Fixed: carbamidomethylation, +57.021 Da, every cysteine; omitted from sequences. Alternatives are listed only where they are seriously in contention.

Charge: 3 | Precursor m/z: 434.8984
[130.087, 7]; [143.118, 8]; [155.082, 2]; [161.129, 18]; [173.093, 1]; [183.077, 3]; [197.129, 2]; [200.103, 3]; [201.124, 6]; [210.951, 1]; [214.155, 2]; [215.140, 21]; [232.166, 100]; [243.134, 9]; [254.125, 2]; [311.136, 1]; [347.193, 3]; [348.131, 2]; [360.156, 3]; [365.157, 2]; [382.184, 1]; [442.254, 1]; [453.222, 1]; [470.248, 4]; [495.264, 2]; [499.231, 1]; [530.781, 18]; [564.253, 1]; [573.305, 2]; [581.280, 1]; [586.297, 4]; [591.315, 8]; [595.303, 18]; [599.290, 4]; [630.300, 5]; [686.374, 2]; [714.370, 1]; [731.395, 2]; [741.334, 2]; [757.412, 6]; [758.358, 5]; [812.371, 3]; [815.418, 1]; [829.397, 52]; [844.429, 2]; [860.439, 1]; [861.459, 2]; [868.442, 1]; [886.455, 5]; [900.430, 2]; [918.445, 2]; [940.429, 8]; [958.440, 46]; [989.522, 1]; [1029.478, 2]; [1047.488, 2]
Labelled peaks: no ion series assigned
Sequences that fit: unassigned

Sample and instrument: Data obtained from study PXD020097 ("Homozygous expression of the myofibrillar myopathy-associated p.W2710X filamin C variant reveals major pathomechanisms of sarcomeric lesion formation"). The origin of the sample is Mus musculus. Experimental condition: material: soleus muscle fiber sarcoplasm, laser-microdissected; extract: tryptic digest. Proteins were digested with trypsin. The instrument in this experiment was Q Exactive.